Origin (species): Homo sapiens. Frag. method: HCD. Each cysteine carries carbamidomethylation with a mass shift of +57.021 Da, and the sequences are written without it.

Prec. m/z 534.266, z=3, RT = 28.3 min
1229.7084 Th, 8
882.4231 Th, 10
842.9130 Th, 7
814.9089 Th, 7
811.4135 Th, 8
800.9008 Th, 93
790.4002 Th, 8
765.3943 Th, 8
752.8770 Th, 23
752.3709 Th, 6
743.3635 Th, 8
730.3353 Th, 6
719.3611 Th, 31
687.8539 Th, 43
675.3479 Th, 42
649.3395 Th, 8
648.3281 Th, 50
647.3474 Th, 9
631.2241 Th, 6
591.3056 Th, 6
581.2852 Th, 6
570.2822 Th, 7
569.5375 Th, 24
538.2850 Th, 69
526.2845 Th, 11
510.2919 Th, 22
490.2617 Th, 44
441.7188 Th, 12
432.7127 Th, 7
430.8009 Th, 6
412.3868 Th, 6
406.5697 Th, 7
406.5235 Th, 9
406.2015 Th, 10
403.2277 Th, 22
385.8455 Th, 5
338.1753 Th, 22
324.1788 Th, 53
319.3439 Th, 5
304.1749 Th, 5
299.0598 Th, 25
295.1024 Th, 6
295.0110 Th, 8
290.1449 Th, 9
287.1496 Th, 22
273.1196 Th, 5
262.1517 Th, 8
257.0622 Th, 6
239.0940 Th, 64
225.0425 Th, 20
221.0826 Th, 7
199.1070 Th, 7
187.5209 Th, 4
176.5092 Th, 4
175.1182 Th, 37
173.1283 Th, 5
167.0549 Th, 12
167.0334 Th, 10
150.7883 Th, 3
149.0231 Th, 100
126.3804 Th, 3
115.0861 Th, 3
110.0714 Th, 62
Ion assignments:
mz,ion
175.1182,y1
290.1449,y2
403.2277,y3
490.2617,y4
591.3056,y5
648.3281,y6
719.3611,y7
790.4002,y8
687.8539,y13(2+)
752.3709,y14(2+)
406.2015,b7(2+)
882.4231,b8
441.7188,b8(2+)
273.1196,y2-NH3
287.1496,y5-H2O(2+)
743.3635,y14-H2O(2+)
432.7127,b8-H2O(2+)
199.1070,a2
800.9008,p(2+)
Candidates:
1. PEERPTTAAGTSLDR	99%
Modifications: none
Theoretical neutral mass: 1599.7853 Da
Bonds covered: 10 of 14
Residues whose order the peaks leave open: E3-T7